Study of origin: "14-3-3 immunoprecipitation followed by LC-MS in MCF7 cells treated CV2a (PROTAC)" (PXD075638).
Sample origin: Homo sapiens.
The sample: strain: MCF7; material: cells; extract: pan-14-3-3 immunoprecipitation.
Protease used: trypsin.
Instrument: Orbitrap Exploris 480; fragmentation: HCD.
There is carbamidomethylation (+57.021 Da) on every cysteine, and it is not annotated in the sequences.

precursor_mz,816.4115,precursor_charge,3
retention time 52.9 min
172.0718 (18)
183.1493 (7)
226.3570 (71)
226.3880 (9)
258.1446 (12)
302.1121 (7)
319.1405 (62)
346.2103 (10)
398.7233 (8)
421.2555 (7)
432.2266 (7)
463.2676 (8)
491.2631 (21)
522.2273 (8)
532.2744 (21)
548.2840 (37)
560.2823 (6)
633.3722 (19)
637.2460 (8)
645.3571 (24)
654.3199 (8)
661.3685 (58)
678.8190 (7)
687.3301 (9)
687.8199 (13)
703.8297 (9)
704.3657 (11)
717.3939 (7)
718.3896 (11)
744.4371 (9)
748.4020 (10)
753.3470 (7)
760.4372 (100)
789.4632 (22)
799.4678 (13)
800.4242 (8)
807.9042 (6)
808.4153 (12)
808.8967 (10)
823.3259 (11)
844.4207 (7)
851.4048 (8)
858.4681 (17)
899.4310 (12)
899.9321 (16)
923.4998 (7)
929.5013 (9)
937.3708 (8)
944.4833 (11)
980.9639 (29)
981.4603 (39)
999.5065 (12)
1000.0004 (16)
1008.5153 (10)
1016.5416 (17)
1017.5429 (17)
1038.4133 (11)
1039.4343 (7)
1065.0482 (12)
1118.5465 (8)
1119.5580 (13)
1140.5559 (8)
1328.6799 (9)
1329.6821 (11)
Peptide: NGFIQSLKDDPSQ[Deamidated]SANVLGEAQK
ID confidence: 80%
Runners-up: NGFIQSLKDDPSQSANVLGEAQK isolated at M+1 10%
Protein: Immunoglobulin G-binding protein A (spa, P38507); Position in protein: 62-84; Organism: Staphylococcus aureus
Identified fragments, assuming the first:
b2+: 172.0718
y2-NH3+: 258.1446
b3-NH3+: 302.1121
b3+: 319.1405
y3+: 346.2103
b4+: 432.2266
y5+: 532.2744
b5+: 560.2823
y6+: 645.3571
y7+: 744.4371
y16++: 844.4207
y8+: 858.4681
y9+: 929.5013
y18++: 944.4833
y10-NH3+: 999.5065
y19-NH3++: 1000.0004
y19++: 1008.5153
y10+: 1016.5416
y10+ M+1: 1017.5429
y20++: 1065.0482
b10+: 1118.5465
y13+: 1329.6821